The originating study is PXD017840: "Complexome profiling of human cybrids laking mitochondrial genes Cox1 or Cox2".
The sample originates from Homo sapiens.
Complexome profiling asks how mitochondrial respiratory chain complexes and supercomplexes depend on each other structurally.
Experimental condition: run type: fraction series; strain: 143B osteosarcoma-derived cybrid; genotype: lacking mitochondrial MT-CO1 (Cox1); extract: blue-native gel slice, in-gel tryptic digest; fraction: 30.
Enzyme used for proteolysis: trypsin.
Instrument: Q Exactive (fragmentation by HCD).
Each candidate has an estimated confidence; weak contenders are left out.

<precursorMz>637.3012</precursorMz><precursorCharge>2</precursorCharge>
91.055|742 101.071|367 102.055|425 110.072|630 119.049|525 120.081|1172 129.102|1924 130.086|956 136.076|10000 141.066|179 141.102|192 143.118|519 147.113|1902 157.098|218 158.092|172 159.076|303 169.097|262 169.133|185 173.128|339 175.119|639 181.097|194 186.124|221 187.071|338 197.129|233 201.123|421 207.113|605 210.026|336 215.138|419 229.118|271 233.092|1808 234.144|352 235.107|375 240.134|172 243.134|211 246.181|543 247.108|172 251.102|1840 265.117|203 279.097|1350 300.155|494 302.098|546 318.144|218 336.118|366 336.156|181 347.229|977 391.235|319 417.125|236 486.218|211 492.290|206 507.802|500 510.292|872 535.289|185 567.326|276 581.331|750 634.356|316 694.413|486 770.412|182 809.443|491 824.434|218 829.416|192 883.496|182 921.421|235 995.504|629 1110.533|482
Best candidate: YDGEDLAYTVK (99%)
Modified residues: none; Monoisotopic mass: 1272.5874 Da; Intensity explained: 69%; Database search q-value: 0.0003; Organism: Homo sapiens; Stretches of unproven order: none
Identified fragments: 102.055 -> imm. E | 129.102 -> y(1)-18 | 130.086 -> y(1)-17 | 136.076 -> imm. Y | 147.113 -> y(1) | 159.076 -> int. GE-28 | 173.128 -> int. TV-28 | 187.071 -> int. GE | 201.123 -> int. TV | 207.113 -> int. AY-28 | 229.118 -> int. DL | 235.107 -> int. AY | 246.181 -> y(2) | 247.108 -> int. YT-18 | 251.102 -> a(2) | 265.117 -> int. YT | 279.097 -> b(2) | 300.155 -> int. DLA | 302.098 -> int. DGE | 318.144 -> int. AYT-18 | 336.118 -> b(3) | 336.156 -> int. AYT | 347.229 -> y(3) | 417.125 -> int. DGED | 510.292 -> y(4) | 581.331 -> y(5) | 694.413 -> y(6) | 809.443 -> y(7) | 995.504 -> y(9) | 1110.533 -> y(10)